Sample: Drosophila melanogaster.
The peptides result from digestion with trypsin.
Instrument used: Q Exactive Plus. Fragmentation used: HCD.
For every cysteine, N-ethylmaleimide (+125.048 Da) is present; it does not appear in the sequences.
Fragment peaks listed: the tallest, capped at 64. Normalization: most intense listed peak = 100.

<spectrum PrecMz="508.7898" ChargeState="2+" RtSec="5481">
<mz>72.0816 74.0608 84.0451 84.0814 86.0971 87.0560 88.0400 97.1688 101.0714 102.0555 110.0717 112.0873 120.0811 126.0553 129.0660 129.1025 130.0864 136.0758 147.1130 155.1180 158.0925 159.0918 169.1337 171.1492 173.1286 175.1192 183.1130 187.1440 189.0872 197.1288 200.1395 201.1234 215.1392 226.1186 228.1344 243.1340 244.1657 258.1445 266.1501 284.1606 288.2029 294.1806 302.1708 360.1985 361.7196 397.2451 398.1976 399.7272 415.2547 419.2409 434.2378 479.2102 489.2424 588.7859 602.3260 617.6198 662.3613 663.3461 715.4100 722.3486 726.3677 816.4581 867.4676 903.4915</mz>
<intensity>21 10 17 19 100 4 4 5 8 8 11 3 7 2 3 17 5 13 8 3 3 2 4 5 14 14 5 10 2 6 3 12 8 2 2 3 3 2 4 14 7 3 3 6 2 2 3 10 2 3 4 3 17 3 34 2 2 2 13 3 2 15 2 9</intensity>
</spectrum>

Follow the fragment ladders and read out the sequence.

Converting the precursor at m/z 508.7898 (2+) to neutral mass gives 1015.565 Da.

The y ladder begins at 19.018 (water plus a proton) and is read from the C-terminus:
y1 175.1192: +156.1014 = R
y3 360.1985: +185.0793 = possibly A + N, or G + Q (order not shown)
y4 489.2424: +129.0439 = E
y5 602.3260: +113.0836 = L/I
y6 715.4100: +113.0840 = L/I
y7 816.4581: +101.0481 = T
y8 903.4915: +87.0334 = S
Interval from the last y ion to the full peptide (MH+): 113.08 = L/I

With a proton (1.007) as the starting point, the b ladder from the N-terminus reads:
b2 201.1234: +200.1161 = possibly L/I + S, or T + V (order not shown)
b3 302.1708: +101.0474 = T
b4 415.2547: +113.0839 = L/I

Sequence with mass gaps: LSTLLE[185.0793 Da]R. L stands for leucine or isoleucine, which have the same mass.

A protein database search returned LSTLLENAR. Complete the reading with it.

NA accounts for the 185.0793 gap (calc. 185.080).
Calculated mass 1015.566 Da; observed 1015.565 Da.

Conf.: very high, 99%
Marked peaks:
86.0971: imm. L/I
602.3260: y5
489.2424: y4
84.0451: imm. E-18
816.4581: y7
284.1606: b3-18
173.1286: a2
175.1192: y1
715.4100: y6
201.1234: b2
399.7272: y7-18(2+)
74.0608: imm. T
187.1440: int. TL-28
903.4915: y8
215.1392: int. TL
102.0555: imm. E
197.1288: int. TL-18
360.1985: y3
183.1130: b2-18
87.0560: imm. N
243.1340: int. LE
112.0873: imm. R-17
302.1708: b3
158.0925: y1-17
397.2451: b4-18
415.2547: b4
189.0872: int. ST